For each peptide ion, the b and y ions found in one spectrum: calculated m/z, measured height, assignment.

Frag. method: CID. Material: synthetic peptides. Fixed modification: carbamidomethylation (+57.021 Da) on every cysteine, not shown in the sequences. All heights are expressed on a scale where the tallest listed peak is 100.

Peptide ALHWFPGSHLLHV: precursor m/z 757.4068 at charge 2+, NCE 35
255.1452[7] y2
322.1874[24] b3
353.2057[5] y6(2+)
368.2292[6] y3
376.6976[1] b6(2+)
405.2083[1] b7(2+)
430.2429[3] y8(2+)
481.3133[7] y4
508.2667[23] b4
517.2538[4] b9(2+)
618.3722[6] y5
630.3378[10] b11(2+)
655.3351[68] b5
665.3462[100] y11(2+)
698.8673[91] b12(2+)
705.4042[13] y6
762.4257[4] y7
859.4785[87] y8
896.4413[5] b8
1006.5469[45] y9
1033.5002[5] b9
1146.5844[5] b10
1192.6262[31] y10
1259.6683[24] b11
1329.6851[2] y11

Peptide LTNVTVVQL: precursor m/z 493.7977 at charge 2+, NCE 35
132.1019[1] y1
215.1390[2] b2
260.1605[19] y2
329.1819[1] b3
359.2289[78] y3
428.2504[93] b4
458.2973[20] y4
529.2980[24] b5
559.3450[42] y5
628.3665[100] b6
658.4134[1] y6
727.4349[34] b7
772.4564[1] y7
855.4935[35] b8
873.5040[2] y8

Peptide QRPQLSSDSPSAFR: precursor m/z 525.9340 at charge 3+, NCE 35
175.1190[6] y1
197.1159[1] y3(2+)
255.6428[3] b4(2+)
285.1670[6] b2
289.1583[37] y5(2+)
312.1848[14] b5(2+)
322.1874[5] y2
332.6743[12] y6(2+)
355.7008[26] b6(2+)
382.2197[5] b3
390.1878[22] y7(2+)
393.2245[6] y3
399.2169[11] b7(2+)
433.7038[11] y8(2+)
456.7303[22] b8(2+)
477.2198[18] y9(2+)
480.2565[21] y4
500.2463[100] b9(2+)
510.2783[14] b4
548.7727[5] b10(2+)
577.3093[66] y5
592.2888[5] b11(2+)
597.7911[1] y11(2+)
623.3624[12] b5
627.8073[4] b12(2+)
646.3175[17] y12(2+)
664.3413[33] y6
701.3415[12] b13(2+)
710.3944[13] b6
724.3680[13] y13(2+)
779.3682[19] y7
797.4265[6] b7
866.4003[16] y8
912.4534[5] b8
953.4323[7] y9
999.4854[8] b9
1254.6073[1] b12